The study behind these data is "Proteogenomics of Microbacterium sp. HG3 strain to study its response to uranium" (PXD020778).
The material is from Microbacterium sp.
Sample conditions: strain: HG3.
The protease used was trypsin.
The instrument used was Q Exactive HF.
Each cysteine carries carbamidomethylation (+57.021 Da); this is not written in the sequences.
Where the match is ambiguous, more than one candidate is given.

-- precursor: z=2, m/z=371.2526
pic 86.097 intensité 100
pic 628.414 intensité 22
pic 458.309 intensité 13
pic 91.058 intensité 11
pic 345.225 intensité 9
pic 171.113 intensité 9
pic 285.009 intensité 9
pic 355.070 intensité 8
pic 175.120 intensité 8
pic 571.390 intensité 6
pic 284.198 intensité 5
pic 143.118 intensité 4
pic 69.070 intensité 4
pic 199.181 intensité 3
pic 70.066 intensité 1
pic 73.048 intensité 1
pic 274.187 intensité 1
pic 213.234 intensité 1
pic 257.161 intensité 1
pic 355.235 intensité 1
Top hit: IGLLAVR, secure
Error: -0.3 ppm
Bond coverage: 6 of 6
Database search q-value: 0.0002
Neutral mass: 740.491 Da
Annotation: {"Imm-L/I": 86.097, "y(6)+": 628.414, "y(4)+": 458.309, "y(3)+": 345.225, "b(2)+": 171.113, "y(1)+": 175.120, "y(5)+": 571.390, "b(3)+": 284.198, "a(2)+": 143.118, "y(2)+": 274.187, "y(2)-NH3+": 257.161, "internal GLLA": 355.235}